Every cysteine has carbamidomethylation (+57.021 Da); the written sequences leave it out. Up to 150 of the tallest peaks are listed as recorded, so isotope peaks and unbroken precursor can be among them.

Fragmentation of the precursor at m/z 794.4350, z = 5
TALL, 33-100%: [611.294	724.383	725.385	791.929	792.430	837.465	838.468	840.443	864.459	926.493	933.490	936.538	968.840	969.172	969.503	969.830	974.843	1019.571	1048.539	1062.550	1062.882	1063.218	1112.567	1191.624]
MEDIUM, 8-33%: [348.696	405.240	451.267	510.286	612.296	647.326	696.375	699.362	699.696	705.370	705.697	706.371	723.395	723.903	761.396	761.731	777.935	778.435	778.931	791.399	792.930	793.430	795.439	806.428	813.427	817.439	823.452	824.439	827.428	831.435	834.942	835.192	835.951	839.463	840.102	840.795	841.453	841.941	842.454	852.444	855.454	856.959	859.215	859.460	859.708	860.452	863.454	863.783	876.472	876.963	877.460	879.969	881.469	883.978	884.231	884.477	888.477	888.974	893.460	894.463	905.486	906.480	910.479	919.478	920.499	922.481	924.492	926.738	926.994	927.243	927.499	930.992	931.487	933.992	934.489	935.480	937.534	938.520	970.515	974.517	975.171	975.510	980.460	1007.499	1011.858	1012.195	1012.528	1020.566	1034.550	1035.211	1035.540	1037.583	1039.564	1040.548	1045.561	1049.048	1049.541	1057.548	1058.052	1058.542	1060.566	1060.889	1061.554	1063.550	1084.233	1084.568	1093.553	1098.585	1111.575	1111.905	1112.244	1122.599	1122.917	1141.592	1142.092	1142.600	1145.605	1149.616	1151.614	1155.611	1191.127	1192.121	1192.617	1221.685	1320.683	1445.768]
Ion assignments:
ion	m/z
b4	451.267
b5	611.294
b6	724.383
b7	837.465
b8	936.538
b9	1037.583
b13 2+	723.395
b14 2+	791.929
b17 2+	933.490
b19 2+	1057.548
b19 3+	705.370
b21 2+	1141.592
b21 3+	761.396
b22 2+	1191.127
b23 3+	840.102
b27 3+	968.840
b29 3+	1060.566
b6-H2O	706.371
b9-H2O	1019.571
b9-H2O 2+	510.286
b17-H2O 2+	924.492
b19-H2O 2+	1048.539
b5 isotope	612.296
b13 2+ isotope	723.903
b6 isotope	725.385
b21 3+ isotope	761.731
b14 2+ isotope	792.430
b14 2+ 2nd isotope	792.930
b14 2+ 3rd isotope	793.430
b7 isotope	838.468
b23 3+ isotope	840.443
b17 2+ isotope	933.992
b17 2+ 2nd isotope	934.489
b8 isotope	937.534
b27 3+ isotope	969.172
b27 3+ 2nd isotope	969.503
b27 3+ 3rd isotope	969.830
b9-H2O isotope	1020.566
b19-H2O 2+ isotope	1049.048
b19-H2O 2+ 2nd isotope	1049.541
b19 2+ isotope	1058.052
b21 2+ isotope	1142.092
b21 2+ 2nd isotope	1142.600
b22 2+ isotope	1191.624
b22 2+ 2nd isotope	1192.121
b22 2+ 3rd isotope	1192.617
Candidates: {"LLSHCLLVTLASHHPADFTPAVHASLDKFLASVSTVL": "low, 45%", "LLSHCLLVTLASHHPADFTPAVHASLDKFIASVSTVL": "low, 45%"}
Neutral mass: 3967.139 Da

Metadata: Runs compare knockout and wild-type samples across two acquisition batches. The later batch pairs liver and lung samples from individual knockout and wild-type animals; the earlier batch splits samples into H and L groups. The sample: material: liver. Digestion: trypsin. How were the ions fragmented? By HCD.